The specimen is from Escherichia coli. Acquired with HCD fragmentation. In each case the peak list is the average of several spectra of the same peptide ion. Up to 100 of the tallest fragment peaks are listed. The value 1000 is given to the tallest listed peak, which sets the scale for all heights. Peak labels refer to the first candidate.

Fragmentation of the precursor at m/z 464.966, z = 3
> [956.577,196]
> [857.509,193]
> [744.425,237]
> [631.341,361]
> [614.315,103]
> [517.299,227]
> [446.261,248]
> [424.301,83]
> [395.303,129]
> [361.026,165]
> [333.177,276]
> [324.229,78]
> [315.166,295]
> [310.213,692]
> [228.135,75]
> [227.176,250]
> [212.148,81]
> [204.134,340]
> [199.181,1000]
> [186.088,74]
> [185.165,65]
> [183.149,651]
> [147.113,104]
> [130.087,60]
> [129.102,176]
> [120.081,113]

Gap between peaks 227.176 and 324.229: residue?
The interval measures 97.053 and matches proline (P), residue mass 97.053.

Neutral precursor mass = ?
Computed: 1391.876 Da. Method: (m/z − 1.00728) × 3.

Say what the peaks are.
m/z 147.113: y1+
m/z 204.134: y2+
m/z 333.177: y3+
m/z 446.261: y4+
m/z 517.299: y5+
m/z 631.341: y6+
m/z 744.425: y7+
m/z 857.509: y8+
m/z 956.577: y9+
m/z 227.176: b2+
m/z 324.229: b3+
m/z 129.102: y1-H2O+
m/z 130.087: y1-NH3+
m/z 315.166: y3-H2O+
m/z 614.315: y6-NH3+
m/z 199.181: a2+
m/z 186.088: internal NA
m/z 228.135: internal LN
m/z 310.213: internal PLV

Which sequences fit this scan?
#1 LIPLVILNALEGK [0.99]